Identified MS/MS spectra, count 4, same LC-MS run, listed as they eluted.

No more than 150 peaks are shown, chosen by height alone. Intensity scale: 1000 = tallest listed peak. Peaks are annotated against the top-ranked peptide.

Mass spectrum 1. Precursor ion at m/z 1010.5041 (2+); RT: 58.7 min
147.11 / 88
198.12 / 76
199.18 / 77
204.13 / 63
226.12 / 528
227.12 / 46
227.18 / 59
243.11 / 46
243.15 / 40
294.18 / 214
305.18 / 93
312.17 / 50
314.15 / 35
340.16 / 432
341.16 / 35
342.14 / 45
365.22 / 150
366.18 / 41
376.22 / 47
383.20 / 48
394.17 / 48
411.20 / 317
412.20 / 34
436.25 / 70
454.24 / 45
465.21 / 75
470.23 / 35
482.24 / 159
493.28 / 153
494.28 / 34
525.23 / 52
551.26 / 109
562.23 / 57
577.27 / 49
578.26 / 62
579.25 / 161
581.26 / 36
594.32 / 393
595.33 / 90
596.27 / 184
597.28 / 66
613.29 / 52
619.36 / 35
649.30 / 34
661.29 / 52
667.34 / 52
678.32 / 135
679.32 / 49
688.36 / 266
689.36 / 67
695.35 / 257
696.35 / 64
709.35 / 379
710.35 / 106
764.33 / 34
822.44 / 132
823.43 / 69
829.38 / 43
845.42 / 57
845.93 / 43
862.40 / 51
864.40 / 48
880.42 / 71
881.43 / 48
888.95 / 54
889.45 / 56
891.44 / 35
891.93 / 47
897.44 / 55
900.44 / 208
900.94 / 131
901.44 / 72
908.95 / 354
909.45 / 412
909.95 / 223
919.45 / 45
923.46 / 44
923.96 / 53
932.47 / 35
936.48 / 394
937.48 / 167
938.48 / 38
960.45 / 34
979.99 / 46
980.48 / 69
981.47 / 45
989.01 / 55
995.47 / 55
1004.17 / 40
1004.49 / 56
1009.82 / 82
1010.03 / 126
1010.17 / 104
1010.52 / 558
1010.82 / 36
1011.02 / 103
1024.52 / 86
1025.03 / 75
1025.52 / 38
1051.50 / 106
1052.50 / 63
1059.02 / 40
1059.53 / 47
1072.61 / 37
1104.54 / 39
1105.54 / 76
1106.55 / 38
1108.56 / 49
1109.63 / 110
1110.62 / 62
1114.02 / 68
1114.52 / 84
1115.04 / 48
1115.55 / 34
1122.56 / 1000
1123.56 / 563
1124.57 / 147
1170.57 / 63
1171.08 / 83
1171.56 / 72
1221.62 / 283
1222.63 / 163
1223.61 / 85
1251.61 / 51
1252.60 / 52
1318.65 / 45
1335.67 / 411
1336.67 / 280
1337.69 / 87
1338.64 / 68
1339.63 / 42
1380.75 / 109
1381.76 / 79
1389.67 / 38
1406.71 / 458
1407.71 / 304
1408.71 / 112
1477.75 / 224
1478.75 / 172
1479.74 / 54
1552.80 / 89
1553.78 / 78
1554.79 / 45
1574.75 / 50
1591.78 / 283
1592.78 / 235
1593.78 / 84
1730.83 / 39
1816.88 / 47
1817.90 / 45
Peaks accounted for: 147.11 y1, 294.18 y2, 365.22 y3, 436.25 y4, 493.28 y5, 594.32 y6, 709.35 y7, 822.44 y8, 936.48 y9, 1122.56 y10, 1221.62 y11, 1335.67 y12, 1406.71 y13, 1477.75 y14, 1591.78 y15, 1816.88 y17, 908.95 y17++, 613.29 b6, 897.44 b9, 919.45 y9-NH3, 1104.54 y10-H2O, 1105.54 y10-NH3, 1318.65 y12-NH3, 1389.67 y13-NH3, 695.35 y13-NH3++, 1574.75 y15-NH3, 900.44 y17-NH3++, 525.23 b5-NH3, 596.27 b6-NH3, 880.42 b9-NH3, 198.12 int(PQ-CO), 226.12 int(PQ), 243.11 int(QN), 314.15 int(QNA), 340.16 int(PQN), 411.20 int(PQNA), 482.24 int(PQNAA), 227.12 int(PQ) iso1, 341.16 int(PQN) iso1, 412.20 int(PQNA) iso1, 494.28 y5 iso1, 595.33 y6 iso1, 597.28 b6-NH3 iso1, 710.35 y7 iso1, 823.43 y8 iso1, 881.43 b9-NH3 iso1, 900.94 y17-NH3++ iso1, 901.44 y17-NH3++ iso2, 909.45 y17++ iso1, 909.95 y17++ iso2, 937.48 y9 iso1, 938.48 y9 iso2, 1106.55 y10-NH3 iso1, 1123.56 y10 iso1, 1124.57 y10 iso2, 1222.63 y11 iso1, 1336.67 y12 iso1, 1407.71 y13 iso1, 1408.71 y13 iso2, 1478.75 y14 iso1, 1592.78 y15 iso1, 1593.78 y15 iso2, 1817.90 y17 iso1
Suggested sequence: TTPQNAANVWNIDTGAAFK with an M+1 precursor
How sure: 99%

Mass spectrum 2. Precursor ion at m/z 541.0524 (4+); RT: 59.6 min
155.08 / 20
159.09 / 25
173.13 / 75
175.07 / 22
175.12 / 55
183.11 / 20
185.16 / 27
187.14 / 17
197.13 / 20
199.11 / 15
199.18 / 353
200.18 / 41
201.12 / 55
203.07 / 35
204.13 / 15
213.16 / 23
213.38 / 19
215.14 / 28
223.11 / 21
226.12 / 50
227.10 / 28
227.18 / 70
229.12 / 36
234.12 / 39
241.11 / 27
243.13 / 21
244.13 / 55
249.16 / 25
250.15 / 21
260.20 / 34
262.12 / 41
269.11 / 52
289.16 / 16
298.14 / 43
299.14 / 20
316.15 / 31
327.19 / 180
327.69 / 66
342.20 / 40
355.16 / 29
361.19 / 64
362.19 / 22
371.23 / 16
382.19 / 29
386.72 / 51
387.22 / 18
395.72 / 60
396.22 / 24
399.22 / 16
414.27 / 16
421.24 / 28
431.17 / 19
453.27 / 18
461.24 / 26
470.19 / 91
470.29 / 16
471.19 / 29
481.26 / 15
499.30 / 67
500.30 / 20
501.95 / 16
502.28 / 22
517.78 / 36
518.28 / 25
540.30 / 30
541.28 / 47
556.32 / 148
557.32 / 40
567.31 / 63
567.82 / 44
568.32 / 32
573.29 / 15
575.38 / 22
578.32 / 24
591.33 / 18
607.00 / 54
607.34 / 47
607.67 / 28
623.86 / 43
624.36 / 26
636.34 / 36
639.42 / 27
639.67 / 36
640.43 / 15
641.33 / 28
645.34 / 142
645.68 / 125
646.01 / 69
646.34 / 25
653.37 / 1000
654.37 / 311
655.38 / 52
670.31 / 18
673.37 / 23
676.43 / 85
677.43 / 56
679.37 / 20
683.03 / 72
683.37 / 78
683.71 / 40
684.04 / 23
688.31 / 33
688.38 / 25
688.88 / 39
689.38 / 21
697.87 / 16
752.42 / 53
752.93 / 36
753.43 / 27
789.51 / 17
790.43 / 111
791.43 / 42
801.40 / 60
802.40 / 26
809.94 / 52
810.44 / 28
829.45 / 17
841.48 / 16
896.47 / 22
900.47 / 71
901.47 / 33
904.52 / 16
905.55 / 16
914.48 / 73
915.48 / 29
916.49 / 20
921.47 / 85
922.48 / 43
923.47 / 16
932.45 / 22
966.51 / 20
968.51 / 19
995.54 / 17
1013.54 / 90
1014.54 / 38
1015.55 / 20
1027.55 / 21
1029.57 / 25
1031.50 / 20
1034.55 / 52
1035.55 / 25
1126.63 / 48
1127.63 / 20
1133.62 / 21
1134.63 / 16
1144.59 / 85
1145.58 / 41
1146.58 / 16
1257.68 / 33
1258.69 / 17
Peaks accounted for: 175.12 y1, 289.16 y2, 499.30 y4, 250.15 y4++, 556.32 y5, 653.37 y6, 327.19 y6++, 790.43 y7, 395.72 y7++, 921.47 y8, 461.24 y8++, 1034.55 y9, 517.78 y9++, 1133.62 y10, 567.31 y10++, 623.86 y11++, 688.38 y12++, 752.42 y13++, 501.95 y13+++, 809.94 y14++, 607.00 y16+++, 645.34 y17+++, 683.03 y18+++, 227.18 b2, 342.20 b3, 914.48 b8, 1027.55 b9, 1126.63 b10, 636.34 y6-NH3, 679.37 y12-H2O++, 896.47 b8-H2O, 199.18 a2, 155.08 int(PG), 173.13 int(SL-CO), 175.07 int(DS-CO), 183.11 int(SL-H2O), 185.16 int(IV-CO), 201.12 int(SL), 203.07 int(DS), 213.16 int(IV), 215.14 int(EI-CO), 229.12 int(LD), 241.11 int(MH-CO), 243.13 int(EI), 244.13 int(DK), 269.11 int(MH), 298.14 int(LDS-H2O), 316.15 int(LDS), 371.23 int(KEI), 382.19 int(IMH), 431.17 int(DSLD), 481.26 int(VIMH), 200.18 a2 iso1, 327.69 y6++ iso1, 396.22 y7++ iso1, 500.30 y4 iso1, 502.28 y13+++ iso1, 518.28 y9++ iso1, 557.32 y5 iso1, 567.82 y10++ iso1, 568.32 y10++ iso2, 607.34 y16+++ iso1, 624.36 y11++ iso1, 645.68 y17+++ iso1, 646.01 y17+++ iso2, 646.34 y17+++ iso3, 654.37 y6 iso1, 655.38 y6 iso2, 683.37 y18+++ iso1, 688.88 y12++ iso1, 752.93 y13++ iso1, 753.43 y13++ iso2, 791.43 y7 iso1, 810.44 y14++ iso1, 915.48 b8 iso1, 916.49 b8 iso2, 922.48 y8 iso1, 923.47 y8 iso2, 1035.55 y9 iso1, 1127.63 b10 iso1
Suggested sequence: LLDSLDKEIVIMHPGPINR with an M+1 precursor
How sure: 99%

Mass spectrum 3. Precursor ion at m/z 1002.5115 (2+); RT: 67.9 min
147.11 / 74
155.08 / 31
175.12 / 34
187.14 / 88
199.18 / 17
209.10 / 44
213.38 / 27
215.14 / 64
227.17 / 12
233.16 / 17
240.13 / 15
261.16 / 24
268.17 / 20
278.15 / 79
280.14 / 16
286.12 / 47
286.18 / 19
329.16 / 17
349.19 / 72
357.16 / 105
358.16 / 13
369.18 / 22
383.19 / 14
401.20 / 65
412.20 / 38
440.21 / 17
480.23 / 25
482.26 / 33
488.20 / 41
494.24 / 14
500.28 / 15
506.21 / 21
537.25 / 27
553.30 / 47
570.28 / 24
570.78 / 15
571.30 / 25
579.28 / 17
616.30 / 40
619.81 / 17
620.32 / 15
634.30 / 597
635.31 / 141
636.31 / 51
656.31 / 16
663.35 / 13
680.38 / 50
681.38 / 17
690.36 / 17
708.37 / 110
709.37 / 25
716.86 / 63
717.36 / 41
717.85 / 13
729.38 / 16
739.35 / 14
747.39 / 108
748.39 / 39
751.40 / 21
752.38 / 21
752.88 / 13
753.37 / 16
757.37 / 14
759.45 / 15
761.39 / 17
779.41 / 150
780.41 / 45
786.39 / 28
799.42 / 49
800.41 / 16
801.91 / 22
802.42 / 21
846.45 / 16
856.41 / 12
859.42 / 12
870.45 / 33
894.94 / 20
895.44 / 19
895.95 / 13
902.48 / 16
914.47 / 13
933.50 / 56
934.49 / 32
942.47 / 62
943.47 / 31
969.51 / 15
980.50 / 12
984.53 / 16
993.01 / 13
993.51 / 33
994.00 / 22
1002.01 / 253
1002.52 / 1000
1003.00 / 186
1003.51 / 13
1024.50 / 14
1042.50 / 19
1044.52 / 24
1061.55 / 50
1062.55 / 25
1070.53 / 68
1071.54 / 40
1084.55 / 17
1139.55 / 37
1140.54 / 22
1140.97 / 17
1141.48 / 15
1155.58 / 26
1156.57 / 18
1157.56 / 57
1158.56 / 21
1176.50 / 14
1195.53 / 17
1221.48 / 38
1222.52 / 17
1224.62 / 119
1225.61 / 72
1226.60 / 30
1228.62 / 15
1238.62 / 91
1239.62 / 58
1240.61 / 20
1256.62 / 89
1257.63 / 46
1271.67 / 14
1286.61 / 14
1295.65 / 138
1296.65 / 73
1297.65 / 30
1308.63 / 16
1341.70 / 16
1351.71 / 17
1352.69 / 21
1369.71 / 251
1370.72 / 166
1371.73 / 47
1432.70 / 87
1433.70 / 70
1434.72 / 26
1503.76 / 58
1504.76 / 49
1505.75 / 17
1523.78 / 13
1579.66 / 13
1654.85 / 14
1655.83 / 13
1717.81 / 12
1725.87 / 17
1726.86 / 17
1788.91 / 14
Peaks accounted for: 147.11 y1, 278.15 y2, 349.19 y3, 480.23 y4, 537.25 y5, 634.30 y6, 747.39 y7, 846.45 y8, 933.50 y9, 1061.55 y10, 1224.62 y11, 1295.65 y12, 1432.70 y13, 716.86 y13++, 752.38 y14++, 801.91 y15++, 859.42 y16++, 894.94 y17++, 215.14 b2, 286.18 b3, 401.20 b4, 571.30 b6, 708.37 b7, 779.41 b8, 942.47 b9, 1070.53 b10, 1157.56 b11, 579.28 b11++, 1256.62 b12, 1369.71 b13, 1523.78 b15, 1725.87 b17, 1044.52 y10-NH3, 268.17 b3-H2O, 383.19 b4-H2O, 482.26 b5-H2O, 553.30 b6-H2O, 690.36 b7-H2O, 761.39 b8-H2O, 1139.55 b11-H2O, 570.28 b11-H2O++, 1238.62 b12-H2O, 619.81 b12-H2O++, 1351.71 b13-H2O, 1352.69 b13-NH3, 187.14 a2, 680.38 a7, 1228.62 a12, 993.01 p-H2O++, 1002.01 p++, 155.08 int(PG), 209.10 int(AH), 280.14 int(AHA), 357.16 int(PGMA), 488.20 int(PGMAM), 358.16 int(PGMA) iso1, 570.78 b11-H2O++ iso1, 620.32 b12-H2O++ iso1, 635.31 y6 iso1, 636.31 y6 iso2, 681.38 a7 iso1, 709.37 b7 iso1, 717.36 y13++ iso1, 748.39 y7 iso1, 752.88 y14++ iso1, 780.41 b8 iso1, 802.42 y15++ iso1, 895.44 y17++ iso1, 934.49 y9 iso1, 943.47 b9 iso1, 993.51 p-H2O++ iso1, 1002.52 p++ iso1, 1062.55 y10 iso1, 1071.54 b10 iso1, 1158.56 b11 iso1, 1225.61 y11 iso1, 1226.60 y11 iso2, 1239.62 b12-H2O iso1, 1257.63 b12 iso1, 1296.65 y12 iso1, 1297.65 y12 iso2, 1370.72 b13 iso1, 1371.73 b13 iso2, 1433.70 y13 iso1, 1434.72 y13 iso2, 1726.86 b17 iso1
Suggested sequence: TIADVAHAYQSVLPGMAMK with an M+1 precursor
How sure: 99%

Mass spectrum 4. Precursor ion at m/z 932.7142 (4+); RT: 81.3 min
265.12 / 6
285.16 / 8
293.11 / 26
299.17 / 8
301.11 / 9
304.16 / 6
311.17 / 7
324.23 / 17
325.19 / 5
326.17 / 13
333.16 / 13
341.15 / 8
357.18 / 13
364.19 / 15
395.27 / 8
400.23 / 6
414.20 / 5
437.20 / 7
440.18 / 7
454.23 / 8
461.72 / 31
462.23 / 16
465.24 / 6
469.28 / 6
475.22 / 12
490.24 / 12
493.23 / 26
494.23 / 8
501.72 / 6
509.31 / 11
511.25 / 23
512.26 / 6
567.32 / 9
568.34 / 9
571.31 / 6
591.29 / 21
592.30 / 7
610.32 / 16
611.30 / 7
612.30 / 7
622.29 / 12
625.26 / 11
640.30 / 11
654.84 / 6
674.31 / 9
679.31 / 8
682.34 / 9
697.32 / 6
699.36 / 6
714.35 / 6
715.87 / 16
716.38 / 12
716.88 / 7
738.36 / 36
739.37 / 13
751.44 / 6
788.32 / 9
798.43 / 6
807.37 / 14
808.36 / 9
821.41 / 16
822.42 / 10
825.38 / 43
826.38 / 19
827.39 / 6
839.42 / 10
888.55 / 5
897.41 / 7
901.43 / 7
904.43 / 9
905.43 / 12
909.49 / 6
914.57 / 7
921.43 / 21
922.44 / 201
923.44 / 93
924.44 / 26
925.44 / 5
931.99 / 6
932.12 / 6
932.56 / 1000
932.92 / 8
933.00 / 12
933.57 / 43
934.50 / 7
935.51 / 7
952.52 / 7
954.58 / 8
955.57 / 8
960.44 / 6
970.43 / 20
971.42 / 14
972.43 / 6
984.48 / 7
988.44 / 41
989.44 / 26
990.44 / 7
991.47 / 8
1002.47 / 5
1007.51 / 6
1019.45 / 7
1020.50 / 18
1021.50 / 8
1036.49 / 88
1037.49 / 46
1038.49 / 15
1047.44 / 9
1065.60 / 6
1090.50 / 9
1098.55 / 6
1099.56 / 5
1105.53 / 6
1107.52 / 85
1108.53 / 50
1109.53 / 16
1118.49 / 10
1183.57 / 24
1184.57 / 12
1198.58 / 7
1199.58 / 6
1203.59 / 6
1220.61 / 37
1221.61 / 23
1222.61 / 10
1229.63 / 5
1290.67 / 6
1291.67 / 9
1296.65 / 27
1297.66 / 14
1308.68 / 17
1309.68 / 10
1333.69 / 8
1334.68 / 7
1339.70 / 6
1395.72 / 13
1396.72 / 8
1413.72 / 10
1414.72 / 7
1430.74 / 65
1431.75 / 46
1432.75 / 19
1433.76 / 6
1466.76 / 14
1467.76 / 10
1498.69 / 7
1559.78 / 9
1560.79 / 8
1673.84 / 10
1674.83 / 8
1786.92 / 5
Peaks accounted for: 304.16 y2, 490.24 y3, 591.29 y4, 738.36 y5, 922.44 y7, 461.72 y7++, 1036.49 y8, 1107.52 y9, 1220.61 y10, 1333.69 y11, 1430.74 y12, 715.87 y12++, 1559.78 y13, 1673.84 y14, 1786.92 y15, 364.19 b3, 493.23 b4, 640.30 b5, 697.32 b6, 825.38 b7, 988.44 b8, 1198.58 b10, 1498.69 b13, 904.43 y7-H2O, 1019.45 y8-NH3, 1090.50 y9-NH3, 1203.59 y10-NH3, 1413.72 y12-NH3, 475.22 b4-H2O, 622.29 b5-H2O, 679.31 b6-H2O, 807.37 b7-H2O, 808.36 b7-NH3, 970.43 b8-H2O, 612.30 a5, 960.44 a8, 265.12 int(YE-CO), 285.16 int(GQV), 293.11 int(YE), 299.17 int(LAN), 301.11 int(N[Deamidated]GQ), 324.23 int(PLL), 326.17 int(PIN[Deamidated]), 333.16 int(FGQ), 341.15 int(NEP), 357.18 int(LNE), 395.27 int(PLLA), 414.20 int(IN[Deamidated]GQ), 454.23 int(LNEP), 509.31 int(PLLAN), 511.25 int(PIN[Deamidated]GQ), 610.32 int(PIN[Deamidated]GQV), 462.23 y7++ iso1, 494.23 b4 iso1, 512.26 int(PIN[Deamidated]GQ) iso1, 592.30 y4 iso1, 716.38 y12++ iso1, 716.88 y12++ iso2, 739.37 y5 iso1, 826.38 b7 iso1, 827.39 b7 iso2, 923.44 y7 iso1, 924.44 y7 iso2, 989.44 b8 iso1, 990.44 b8 iso2, 1037.49 y8 iso1, 1038.49 y8 iso2, 1108.53 y9 iso1, 1109.53 y9 iso2, 1199.58 b10 iso1, 1221.61 y10 iso1, 1222.61 y10 iso2, 1414.72 y12-NH3 iso1, 1431.75 y12 iso1, 1432.75 y12 iso2, 1433.76 y12 iso3, 1560.79 y13 iso1, 1674.83 y14 iso1
Suggested sequence: SIYEFGQYPIN[Deamidated]GQVQTILNEPLLANPSFTWER with an M+2 precursor
How sure: 85%

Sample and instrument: The sample originates from Maribacter sp. MAR_2009_72. Experimental condition: strain: MAR_2009_72 (DSM 29384); material: cells; medium: HaHa_100V with 0.3 g/L casamino acids; treatment: galactose; dose: 2 g/L; time: harvest at OD600 0.25. Digest: trypsin. These are HCD spectra acquired on Q Exactive HF.